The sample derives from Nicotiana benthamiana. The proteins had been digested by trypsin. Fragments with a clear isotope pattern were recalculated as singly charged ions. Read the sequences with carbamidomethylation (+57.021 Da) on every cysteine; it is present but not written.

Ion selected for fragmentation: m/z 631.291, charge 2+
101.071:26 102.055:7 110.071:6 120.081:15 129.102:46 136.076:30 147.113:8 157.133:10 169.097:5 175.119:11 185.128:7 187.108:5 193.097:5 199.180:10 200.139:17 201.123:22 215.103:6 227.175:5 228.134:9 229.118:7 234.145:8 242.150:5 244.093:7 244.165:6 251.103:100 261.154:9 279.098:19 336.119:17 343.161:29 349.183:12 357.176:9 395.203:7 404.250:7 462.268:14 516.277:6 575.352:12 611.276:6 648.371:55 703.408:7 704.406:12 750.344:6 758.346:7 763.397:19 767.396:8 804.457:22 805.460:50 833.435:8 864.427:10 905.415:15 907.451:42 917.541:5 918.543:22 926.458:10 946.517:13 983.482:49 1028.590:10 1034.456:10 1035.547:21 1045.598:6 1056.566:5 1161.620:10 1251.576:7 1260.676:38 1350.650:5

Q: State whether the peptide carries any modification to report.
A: None.

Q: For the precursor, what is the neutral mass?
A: 1260.567 Da = 2 × (m/z − 1.00728).

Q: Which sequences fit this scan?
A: DYGYDPFGLSK
Probability: 99%

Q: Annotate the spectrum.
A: 147.113: y1 | 234.145: y2 | 404.250: y4 | 648.371: y6 | 763.397: y7 | 926.458: y8 | 983.482: y9 | 279.098: b2 | 336.119: b3 | 129.102: y1-H2O | 251.103: a2 | 120.081: imm. F | 136.076: imm. Y

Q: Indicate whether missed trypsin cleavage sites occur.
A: None were missed.

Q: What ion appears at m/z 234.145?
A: The m/z 234.145 peak is y2, meaning the last 2 residues (SK), charge 1+.

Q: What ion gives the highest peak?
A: Ion a2 is the peak at m/z 251.103: the first 2 residues (DY), charge 1+, minus CO.